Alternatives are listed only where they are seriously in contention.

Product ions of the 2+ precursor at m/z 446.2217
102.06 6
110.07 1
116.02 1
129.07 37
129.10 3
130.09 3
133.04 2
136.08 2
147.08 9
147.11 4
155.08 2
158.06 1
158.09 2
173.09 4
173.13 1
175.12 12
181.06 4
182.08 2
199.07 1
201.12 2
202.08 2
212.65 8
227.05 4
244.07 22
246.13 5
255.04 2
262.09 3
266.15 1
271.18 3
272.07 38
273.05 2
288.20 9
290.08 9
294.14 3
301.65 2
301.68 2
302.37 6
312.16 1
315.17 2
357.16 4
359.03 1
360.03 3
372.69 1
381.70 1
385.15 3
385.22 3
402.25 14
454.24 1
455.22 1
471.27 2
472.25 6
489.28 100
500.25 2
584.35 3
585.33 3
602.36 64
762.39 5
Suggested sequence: EC(+57.02)ISNLR
Confidence: 0.99
Mods: carbamidomethylation on C2 | Intensity explained: 68% | Bond coverage: 6 of 6 | Neutral mass: 890.429 Da
Ion assignments:
mz,ion
102.06,a1
133.04,immonium C(cam)
158.09,y1-17
173.13,IS-28 internal
175.12,y1
201.12,IS internal
202.08,SN internal
262.09,a2
271.18,y2-17
272.07,b2-18
288.20,y2
290.08,b2
301.68,y5^2
315.17,ISN internal
372.69,y6-18^2
381.70,y6^2
385.15,b3-18
385.22,y3-17
402.25,y3
471.27,y4-18
472.25,y4-17
489.28,y4
584.35,y5-18
585.33,y5-17
602.36,y5
762.39,y6

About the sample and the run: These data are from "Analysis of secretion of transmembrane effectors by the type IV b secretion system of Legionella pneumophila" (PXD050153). This sample is of Legionella pneumophila origin. Enzyme used for proteolysis: trypsin. Instrument: Q Exactive; fragmentation: HCD.